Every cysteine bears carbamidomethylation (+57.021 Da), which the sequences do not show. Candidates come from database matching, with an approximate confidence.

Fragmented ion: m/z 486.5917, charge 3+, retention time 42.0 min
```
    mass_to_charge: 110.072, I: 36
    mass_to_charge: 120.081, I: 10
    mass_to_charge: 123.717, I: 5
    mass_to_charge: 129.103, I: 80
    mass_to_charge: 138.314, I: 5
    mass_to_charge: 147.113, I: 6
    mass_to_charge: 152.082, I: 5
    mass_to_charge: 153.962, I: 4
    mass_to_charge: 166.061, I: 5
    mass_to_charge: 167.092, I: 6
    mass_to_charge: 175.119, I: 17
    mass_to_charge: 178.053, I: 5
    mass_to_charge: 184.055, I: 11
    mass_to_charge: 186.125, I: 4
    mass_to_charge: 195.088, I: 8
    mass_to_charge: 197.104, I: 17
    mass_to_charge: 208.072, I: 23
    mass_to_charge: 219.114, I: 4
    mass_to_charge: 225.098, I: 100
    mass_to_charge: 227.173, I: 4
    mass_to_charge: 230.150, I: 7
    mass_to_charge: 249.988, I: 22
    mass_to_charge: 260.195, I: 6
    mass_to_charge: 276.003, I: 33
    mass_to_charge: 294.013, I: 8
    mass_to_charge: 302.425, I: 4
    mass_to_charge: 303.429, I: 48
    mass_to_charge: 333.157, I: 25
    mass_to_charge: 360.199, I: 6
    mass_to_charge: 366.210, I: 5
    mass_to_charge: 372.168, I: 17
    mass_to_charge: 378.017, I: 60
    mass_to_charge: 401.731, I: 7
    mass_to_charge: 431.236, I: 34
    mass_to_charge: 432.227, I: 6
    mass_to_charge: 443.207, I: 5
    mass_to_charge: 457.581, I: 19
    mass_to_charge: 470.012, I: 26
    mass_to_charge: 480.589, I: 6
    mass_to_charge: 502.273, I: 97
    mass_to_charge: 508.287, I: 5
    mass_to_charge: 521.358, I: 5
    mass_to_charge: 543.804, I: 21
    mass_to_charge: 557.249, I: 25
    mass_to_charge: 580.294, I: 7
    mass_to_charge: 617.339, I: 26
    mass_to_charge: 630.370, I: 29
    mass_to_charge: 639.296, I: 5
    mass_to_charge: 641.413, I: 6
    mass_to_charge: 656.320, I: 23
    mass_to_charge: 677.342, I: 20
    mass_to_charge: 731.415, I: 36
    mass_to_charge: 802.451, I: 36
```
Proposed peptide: SHFANVATKAAANR (0.99)
Modified residues: none
Theoretical neutral mass: 1456.7535 Da
Intensity explained: 60%
Taxon: Drosophila virilis
Stretches of unproven order: A12-N13
Annotation:
```
    mass_to_charge: 110.072, I: 36, ann: H immonium
    mass_to_charge: 120.081, I: 10, ann: F immonium
    mass_to_charge: 123.717, I: 5, ann: unknown
    mass_to_charge: 129.103, I: 80, ann: unknown
    mass_to_charge: 138.314, I: 5, ann: unknown
    mass_to_charge: 147.113, I: 6, ann: unknown
    mass_to_charge: 152.082, I: 5, ann: unknown
    mass_to_charge: 153.962, I: 4, ann: unknown
    mass_to_charge: 166.061, I: 5, ann: unknown
    mass_to_charge: 167.092, I: 6, ann: unknown
    mass_to_charge: 175.119, I: 17, ann: y(1)
    mass_to_charge: 178.053, I: 5, ann: unknown
    mass_to_charge: 184.055, I: 11, ann: unknown
    mass_to_charge: 186.125, I: 4, ann: unknown
    mass_to_charge: 195.088, I: 8, ann: unknown
    mass_to_charge: 197.104, I: 17, ann: a(2)
    mass_to_charge: 208.072, I: 23, ann: unknown
    mass_to_charge: 219.114, I: 4, ann: internal-FA
    mass_to_charge: 225.098, I: 100, ann: b(2)
    mass_to_charge: 227.173, I: 4, ann: unknown
    mass_to_charge: 230.150, I: 7, ann: internal-TK
    mass_to_charge: 249.988, I: 22, ann: unknown
    mass_to_charge: 260.195, I: 6, ann: unknown
    mass_to_charge: 276.003, I: 33, ann: unknown
    mass_to_charge: 294.013, I: 8, ann: unknown
    mass_to_charge: 302.425, I: 4, ann: unknown
    mass_to_charge: 303.429, I: 48, ann: unknown
    mass_to_charge: 333.157, I: 25, ann: internal-FAN
    mass_to_charge: 360.199, I: 6, ann: y(3)
    mass_to_charge: 366.210, I: 5, ann: y(7)++
    mass_to_charge: 372.168, I: 17, ann: b(3)
    mass_to_charge: 378.017, I: 60, ann: unknown
    mass_to_charge: 401.731, I: 7, ann: y(8)++
    mass_to_charge: 431.236, I: 34, ann: y(4)
    mass_to_charge: 432.227, I: 6, ann: internal-FANV
    mass_to_charge: 443.207, I: 5, ann: b(4)
    mass_to_charge: 457.581, I: 19, ann: y(13)+++
    mass_to_charge: 470.012, I: 26, ann: unknown
    mass_to_charge: 480.589, I: 6, ann: precursor-H2O+++
    mass_to_charge: 502.273, I: 97, ann: y(5)
    mass_to_charge: 508.287, I: 5, ann: y(10)++
    mass_to_charge: 521.358, I: 5, ann: unknown
    mass_to_charge: 543.804, I: 21, ann: y(11)++
    mass_to_charge: 557.249, I: 25, ann: b(5)
    mass_to_charge: 580.294, I: 7, ann: unknown
    mass_to_charge: 617.339, I: 26, ann: y(12)++
    mass_to_charge: 630.370, I: 29, ann: y(6)
    mass_to_charge: 639.296, I: 5, ann: b(6)-NH3
    mass_to_charge: 641.413, I: 6, ann: unknown
    mass_to_charge: 656.320, I: 23, ann: b(6)
    mass_to_charge: 677.342, I: 20, ann: unknown
    mass_to_charge: 731.415, I: 36, ann: y(7)
    mass_to_charge: 802.451, I: 36, ann: y(8)
```

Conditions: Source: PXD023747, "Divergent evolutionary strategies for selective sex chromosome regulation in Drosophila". The sample material stems from Drosophila virilis. Sample details: treatment: FLAG-only control pull-down; extract: anti-FLAG affinity purification, on-bead tryptic digest. The protease used was trypsin. Measured on Q Exactive HF (HCD).